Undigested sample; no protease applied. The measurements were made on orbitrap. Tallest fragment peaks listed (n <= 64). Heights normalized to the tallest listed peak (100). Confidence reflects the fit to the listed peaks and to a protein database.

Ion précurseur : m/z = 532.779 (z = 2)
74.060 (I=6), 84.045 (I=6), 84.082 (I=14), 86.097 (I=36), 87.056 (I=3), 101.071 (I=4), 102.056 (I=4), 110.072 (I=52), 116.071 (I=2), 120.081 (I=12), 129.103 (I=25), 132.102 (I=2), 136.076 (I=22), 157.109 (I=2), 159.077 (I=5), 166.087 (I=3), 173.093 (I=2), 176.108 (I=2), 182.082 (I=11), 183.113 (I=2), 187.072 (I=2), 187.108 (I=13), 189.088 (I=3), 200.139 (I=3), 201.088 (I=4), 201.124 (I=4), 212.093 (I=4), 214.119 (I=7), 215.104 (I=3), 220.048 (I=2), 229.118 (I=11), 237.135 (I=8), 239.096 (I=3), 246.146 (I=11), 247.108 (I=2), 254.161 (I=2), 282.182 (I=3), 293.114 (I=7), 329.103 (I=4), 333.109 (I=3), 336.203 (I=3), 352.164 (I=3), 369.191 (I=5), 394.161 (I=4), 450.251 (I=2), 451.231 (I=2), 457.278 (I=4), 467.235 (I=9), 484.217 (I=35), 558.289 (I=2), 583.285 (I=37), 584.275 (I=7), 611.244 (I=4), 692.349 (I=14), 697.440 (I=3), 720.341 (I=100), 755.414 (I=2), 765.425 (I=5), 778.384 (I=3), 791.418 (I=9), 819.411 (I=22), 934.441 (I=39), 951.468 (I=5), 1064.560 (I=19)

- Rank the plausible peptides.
  RPDDVHVNI
P(correct): 0.99
Could also be: none in contention

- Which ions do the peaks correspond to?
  {"immonium L/I": 86.097, "immonium N": 87.056, "immonium H": 110.072, "y1": 132.102, "DV-CO internal": 187.108, "VN internal": 214.119, "DV internal": 215.104, "y2-NH3": 229.118, "b2-NH3": 237.135, "y2": 246.146, "b2": 254.161, "VHV internal": 336.203, "b3-NH3": 352.164, "b3": 369.191, "DVHV internal": 451.231, "b8^2": 467.235, "b4": 484.217, "b5": 583.285, "a6": 692.349, "b6": 720.341, "a7": 791.418, "b7": 819.411}

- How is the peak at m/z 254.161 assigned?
  What appears at m/z 254.161 is b2, namely the first 2 residues (RP), charge 1+.

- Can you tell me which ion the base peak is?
  What appears at m/z 720.341 is b6, namely the first 6 residues (RPDDVH), charge 1+.